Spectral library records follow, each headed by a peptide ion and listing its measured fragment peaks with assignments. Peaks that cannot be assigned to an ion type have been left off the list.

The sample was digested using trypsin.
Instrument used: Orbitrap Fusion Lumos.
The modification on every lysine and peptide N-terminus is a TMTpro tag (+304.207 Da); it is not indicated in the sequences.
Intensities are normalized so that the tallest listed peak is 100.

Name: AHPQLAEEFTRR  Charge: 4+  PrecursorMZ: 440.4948
1. 110.0711/38 (imm. H)
2. 120.0806/6 (imm. F)
3. 175.1187/17 (y1)
4. 198.1234/7 (int(PQ-CO))
5. 201.0870/3 (int(AE))
6. 226.1182/20 (int(PQ))
7. 257.1587/7 (b2++)
8. 290.1717/13 (y4++)
9. 305.2147/8 (cleaved tag)
10. 314.1960/6 (y2-NH3)
11. 339.2025/5 (int(PQL))
12. 348.2565/20 (a1)
13. 354.6924/12 (y5++)
14. 369.7138/19 (b4++)
15. 376.2512/100 (b1)
16. 415.2391/8 (y3-NH3)
17. 416.2206/12 (y10+++)
18. 416.5565/16 (y10+++ isotope)
19. 454.7329/19 (y7++)
20. 485.3152/32 (a2)
21. 511.2739/57 (y8++)
22. 513.3100/48 (b2)
23. 566.2979/13 (y9-H2O++)
24. 566.7913/39 (y9-NH3++)
25. 575.3031/46 (y9++)
26. 614.8282/3 (y10-H2O++)
27. 615.3199/4 (y10-NH3++)
28. 623.8298/50 (y10++)
29. 691.3486/6 (y5-NH3)
30. 692.3552/9 (y11++)
31. 708.3768/1 (y5)
32. 820.3915/6 (y6-NH3)
33. 837.4193/2 (y6)
34. 891.4310/11 (y7-NH3)
35. 908.4579/4 (y7)
36. 1004.5150/5 (y8-NH3)
Probability correct: 99%

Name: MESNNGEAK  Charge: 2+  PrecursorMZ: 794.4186
1. 436.2571/62 (b1)
2. 451.3215/88 (y1)
3. 522.3565/94 (y2)
4. 565.2972/54 (b2)
5. 766.3732/46 (b4)
6. 785.4105/72 (p-H2O++)
7. 880.4116/63 (b5)
8. 936.5094/46 (y6)
9. 1023.5410/50 (y7)
10. 1066.4812/100 (b7)
11. 1137.5233/60 (b8)
Probability correct: 99%

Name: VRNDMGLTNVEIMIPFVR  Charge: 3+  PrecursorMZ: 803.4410
1. 175.1185/33 (y1)
2. 216.0972/5 (int(TN))
3. 217.1348/7 (int(PF-CO))
4. 245.1273/18 (int(PF))
5. 257.1606/9 (y2-NH3)
6. 280.6964/6 (b2++)
7. 344.1970/9 (int(PFV))
8. 395.2303/69 (b4++)
9. 404.2844/5 (b1)
10. 480.7471/6 (b6-NH3++)
11. 489.2622/14 (b6++)
12. 501.2820/30 (y4-NH3)
13. 518.3079/73 (y4)
14. 545.8029/25 (b7++)
15. 596.3256/28 (b8++)
16. 631.3925/27 (y5)
17. 644.3430/14 (b9-H2O++)
18. 653.3480/93 (b9++)
19. 702.8825/31 (b10++)
20. 762.4318/58 (y6)
21. 767.4031/100 (b11++)
22. 772.4252/15 (b4-NH3)
23. 797.7685/36 (p-NH3+++)
24. 823.9432/38 (b12++)
25. 875.5161/77 (y7)
26. 889.4611/21 (b13++)
27. 903.4734/7 (b5-NH3)
28. 946.0097/7 (b14++)
29. 960.4895/12 (b6-NH3)
30. 977.5185/8 (b6)
31. 1004.5577/70 (y8)
32. 1062.6072/12 (a7)
33. 1090.6031/16 (b7)
34. 1217.6743/17 (y10)
35. 1305.6949/14 (b9)
36. 1318.7162/9 (y11)
37. 1488.8250/7 (y13)
38. 1489.8300/9 (y13 isotope)
39. 1619.8507/24 (y14)
40. 1848.9310/5 (y16)
Probability correct: 99%

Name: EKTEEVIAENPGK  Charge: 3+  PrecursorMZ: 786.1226
1. 201.0867/1 (int(AE))
2. 303.2006/16 (y3++)
3. 305.2141/7 (cleaved tag)
4. 315.1301/2 (int(AEN))
5. 360.2225/2 (y4++)
6. 433.7835/2 (b2++)
7. 434.2563/6 (b1)
8. 451.3195/17 (y1)
9. 484.3067/4 (b3++)
10. 508.3413/20 (y2)
11. 548.8286/14 (b4++)
12. 587.3829/2 (y3-H2O)
13. 605.3940/100 (y3)
14. 613.3492/65 (b5++)
15. 662.8837/82 (b6++)
16. 754.9437/31 (b8++)
17. 780.4479/8 (p-NH3+++)
18. 780.7810/16 (p-NH3+++ isotope)
19. 819.4658/22 (b9++)
20. 848.4788/13 (y5)
21. 876.4876/16 (b10++)
22. 876.9858/20 (b10++ isotope)
23. 919.5161/21 (y6)
24. 962.0548/1 (y12++)
25. 962.5583/2 (y12++ isotope)
26. 967.6071/1 (b3)
27. 1032.5999/8 (y7)
28. 1225.6904/7 (b5)
29. 1260.7092/2 (y9)
30. 1324.7598/8 (b6)
31. 1437.8446/6 (b7)
32. 1508.8828/4 (b8)
33. 1637.9180/4 (b9)
34. 1751.9609/3 (b10)
35. 1752.9615/4 (b10 isotope)
Probability correct: 99%